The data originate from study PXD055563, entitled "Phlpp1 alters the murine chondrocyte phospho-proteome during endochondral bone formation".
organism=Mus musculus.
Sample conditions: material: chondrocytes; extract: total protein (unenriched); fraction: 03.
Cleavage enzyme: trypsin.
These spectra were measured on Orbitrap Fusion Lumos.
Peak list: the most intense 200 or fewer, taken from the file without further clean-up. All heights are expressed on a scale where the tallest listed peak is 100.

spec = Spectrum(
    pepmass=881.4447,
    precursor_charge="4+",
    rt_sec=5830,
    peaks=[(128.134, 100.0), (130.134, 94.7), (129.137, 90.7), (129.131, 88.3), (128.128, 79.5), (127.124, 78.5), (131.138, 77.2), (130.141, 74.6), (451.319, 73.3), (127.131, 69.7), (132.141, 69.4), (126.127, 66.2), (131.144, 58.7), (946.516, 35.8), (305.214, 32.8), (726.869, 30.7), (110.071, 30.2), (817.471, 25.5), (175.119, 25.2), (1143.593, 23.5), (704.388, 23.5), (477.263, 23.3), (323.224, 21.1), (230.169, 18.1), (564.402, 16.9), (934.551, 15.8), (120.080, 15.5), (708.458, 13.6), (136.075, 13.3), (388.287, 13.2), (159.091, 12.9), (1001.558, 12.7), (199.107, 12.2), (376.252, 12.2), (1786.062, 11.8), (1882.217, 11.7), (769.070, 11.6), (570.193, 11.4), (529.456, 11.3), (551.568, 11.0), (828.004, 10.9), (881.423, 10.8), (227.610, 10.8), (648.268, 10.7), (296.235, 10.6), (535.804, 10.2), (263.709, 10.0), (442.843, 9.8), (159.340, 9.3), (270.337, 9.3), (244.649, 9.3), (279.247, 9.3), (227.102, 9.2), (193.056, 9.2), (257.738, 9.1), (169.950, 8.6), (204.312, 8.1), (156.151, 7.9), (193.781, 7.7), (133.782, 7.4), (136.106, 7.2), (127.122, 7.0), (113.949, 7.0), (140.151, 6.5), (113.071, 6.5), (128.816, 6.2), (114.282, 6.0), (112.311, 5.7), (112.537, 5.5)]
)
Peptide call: (tmtpro)-GDINIEGPSM(ox)NIEGPELNVEC(cam)PEGSLK(tmtpro)
Confidence in the match: strong, 90%
PTMs: a TMTpro tag on the N-terminus, oxidation on M10, carbamidomethylation on C21 and a TMTpro tag on K27 | Matched intensity: 69% | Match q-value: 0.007 | Protein's organism: Mus musculus | Measured neutral mass: 3521.750 Da | Residues whose order the peaks leave open: G1-D2, I3-N4, G7-C21, P22-E23, G24-S25
What each peak is:
  128.13 reporter
  130.13 reporter
  129.14 reporter
  129.13 reporter
  128.13 reporter
  127.12 reporter
  131.14 reporter
  130.14 reporter
  451.32 y1
  127.13 reporter
  132.14 reporter
  126.13 reporter
  131.14 reporter
  946.52 b6
  305.21 intact tag
  817.47 b5
  704.39 b4
  477.26 b2
  564.40 y2
  934.55 y6
  708.46 y4
  127.12 reporter